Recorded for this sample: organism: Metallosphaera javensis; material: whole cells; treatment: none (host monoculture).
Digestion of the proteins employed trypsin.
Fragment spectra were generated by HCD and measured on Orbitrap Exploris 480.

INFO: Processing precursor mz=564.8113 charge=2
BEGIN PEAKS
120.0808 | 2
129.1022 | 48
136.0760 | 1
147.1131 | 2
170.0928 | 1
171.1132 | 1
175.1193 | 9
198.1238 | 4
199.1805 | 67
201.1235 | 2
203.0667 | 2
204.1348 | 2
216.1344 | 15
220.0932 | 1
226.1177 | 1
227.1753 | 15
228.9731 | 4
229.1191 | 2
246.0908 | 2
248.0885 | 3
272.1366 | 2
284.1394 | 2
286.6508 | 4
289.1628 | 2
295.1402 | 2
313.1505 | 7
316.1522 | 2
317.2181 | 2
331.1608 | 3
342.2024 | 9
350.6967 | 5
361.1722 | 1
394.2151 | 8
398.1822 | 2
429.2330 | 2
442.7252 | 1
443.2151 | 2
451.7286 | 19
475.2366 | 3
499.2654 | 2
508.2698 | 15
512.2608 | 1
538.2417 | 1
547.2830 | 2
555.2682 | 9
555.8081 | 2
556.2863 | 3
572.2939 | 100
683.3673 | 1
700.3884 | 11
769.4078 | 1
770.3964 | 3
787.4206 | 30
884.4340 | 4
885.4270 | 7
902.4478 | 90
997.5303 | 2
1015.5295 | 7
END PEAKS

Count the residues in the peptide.
The peptide has 9 residues.

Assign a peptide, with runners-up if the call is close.
LIDSKPWNR (99%)

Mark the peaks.
- y(1), 175.1193
- internal-SK-18, 198.1238
- a(2), 199.1805
- internal-ID-28, 201.1235
- internal-DS, 203.0667
- internal-SK, 216.1344
- b(2), 227.1753
- internal-ID, 229.1191
- y(2)-17, 272.1366
- internal-PW, 284.1394
- y(4)^2, 286.6508
- y(2), 289.1628
- internal-DSK-18, 313.1505
- internal-IDS, 316.1522
- internal-DSK, 331.1608
- b(3), 342.2024
- y(5)^2, 350.6967
- y(6)^2, 394.2151
- internal-PWN, 398.1822
- b(4), 429.2330
- y(7)-18^2, 442.7252
- y(7)-17^2, 443.2151
- y(7)^2, 451.7286
- y(3), 475.2366
- y(8)-18^2, 499.2654
- y(8)^2, 508.2698
- y(4)-17, 555.2682
- p-18^2, 555.8081
- y(4), 572.2939
- y(5)-17, 683.3673
- y(5), 700.3884
- y(6)-18, 769.4078
- y(6)-17, 770.3964
- y(6), 787.4206
- y(7)-18, 884.4340
- y(7)-17, 885.4270
- y(7), 902.4478
- y(8)-18, 997.5303
- y(8), 1015.5295

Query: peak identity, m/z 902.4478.
It is y(7) at m/z 902.4478: the last 7 residues (DSKPWNR), charge 1+.

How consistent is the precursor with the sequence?
The error is -0.6 ppm, given a calculated m/z of 564.8116.

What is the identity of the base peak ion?
What appears at m/z 572.2939 is y(4), namely the last 4 residues (PWNR), charge 1+.